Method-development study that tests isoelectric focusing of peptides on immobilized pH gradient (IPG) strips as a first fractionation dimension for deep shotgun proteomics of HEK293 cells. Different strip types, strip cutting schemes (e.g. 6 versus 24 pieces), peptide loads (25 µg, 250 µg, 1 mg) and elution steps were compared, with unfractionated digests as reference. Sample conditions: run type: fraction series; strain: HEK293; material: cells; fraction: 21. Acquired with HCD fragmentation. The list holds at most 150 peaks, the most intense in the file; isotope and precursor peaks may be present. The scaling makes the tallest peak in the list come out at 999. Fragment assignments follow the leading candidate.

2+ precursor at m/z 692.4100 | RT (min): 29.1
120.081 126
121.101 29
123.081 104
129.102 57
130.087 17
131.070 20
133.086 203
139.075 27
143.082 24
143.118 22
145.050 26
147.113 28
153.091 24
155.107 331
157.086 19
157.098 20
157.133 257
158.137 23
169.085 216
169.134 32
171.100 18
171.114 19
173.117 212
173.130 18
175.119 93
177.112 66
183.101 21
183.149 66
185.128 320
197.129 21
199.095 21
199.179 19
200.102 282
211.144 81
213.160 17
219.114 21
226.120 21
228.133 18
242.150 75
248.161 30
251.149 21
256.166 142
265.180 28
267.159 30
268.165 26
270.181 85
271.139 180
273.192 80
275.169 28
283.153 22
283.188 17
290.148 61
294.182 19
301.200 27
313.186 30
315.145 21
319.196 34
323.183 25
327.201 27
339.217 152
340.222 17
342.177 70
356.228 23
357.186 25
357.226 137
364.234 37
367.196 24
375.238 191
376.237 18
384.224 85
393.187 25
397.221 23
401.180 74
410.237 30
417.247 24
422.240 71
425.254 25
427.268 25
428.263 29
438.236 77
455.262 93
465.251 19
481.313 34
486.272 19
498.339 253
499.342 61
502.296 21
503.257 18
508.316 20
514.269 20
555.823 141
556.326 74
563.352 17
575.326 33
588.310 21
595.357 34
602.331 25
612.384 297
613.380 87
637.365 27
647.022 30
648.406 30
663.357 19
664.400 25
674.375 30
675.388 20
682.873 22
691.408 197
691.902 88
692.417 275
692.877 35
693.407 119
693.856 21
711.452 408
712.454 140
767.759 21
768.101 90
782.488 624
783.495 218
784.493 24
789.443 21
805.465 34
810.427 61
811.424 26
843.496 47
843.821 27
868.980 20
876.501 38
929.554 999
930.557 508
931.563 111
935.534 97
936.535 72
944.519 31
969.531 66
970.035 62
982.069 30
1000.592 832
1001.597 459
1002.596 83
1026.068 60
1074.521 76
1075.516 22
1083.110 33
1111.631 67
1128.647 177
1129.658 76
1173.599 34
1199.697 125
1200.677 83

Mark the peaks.
m/z 175.119: y1
m/z 498.339: y4
m/z 612.384: y5
m/z 711.452: y6
m/z 356.228: y6++
m/z 782.488: y7
m/z 929.554: y8
m/z 1000.592: y9
m/z 1128.647: y10
m/z 1199.697: y11
m/z 185.128: b2
m/z 256.166: b3
m/z 384.224: b4
m/z 455.262: b5
m/z 602.331: b6
m/z 481.313: y4-NH3
m/z 595.357: y5-NH3
m/z 1111.631: y10-NH3
m/z 367.196: b4-NH3
m/z 438.236: b5-NH3
m/z 157.133: a2
m/z 427.268: a5
m/z 143.118: int(AV-CO)
m/z 171.114: int(AV)
m/z 183.149: int(PL-CO)
m/z 200.102: int(AQ)
m/z 211.144: int(PL)
m/z 219.114: int(AF)
m/z 271.139: int(AQA)
m/z 290.148: int(AFA)
m/z 313.186: int(LAQ)
m/z 120.081: F immonium
m/z 158.137: a2 13C
m/z 499.342: y4 13C
m/z 712.454: y6 13C
m/z 783.495: y7 13C
m/z 784.493: y7 13C2
m/z 930.557: y8 13C
m/z 931.563: y8 13C2
m/z 1001.597: y9 13C
m/z 1002.596: y9 13C2
m/z 1129.658: y10 13C

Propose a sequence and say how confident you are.
ALAQAFAVNPLLR, 0.99

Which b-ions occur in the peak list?
b2, b3, b4, b5 and b6.

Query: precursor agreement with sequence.
That is an error of +1.5 ppm, since the calculated m/z is 692.4090.

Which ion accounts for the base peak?
m/z: 929.554 | Ion: y8 | Description: the last 8 residues (FAVNPLLR), charge 1+

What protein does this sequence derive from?
Ran GTPase-activating protein 1 (RANGAP1, P46060), residues 227 to 239.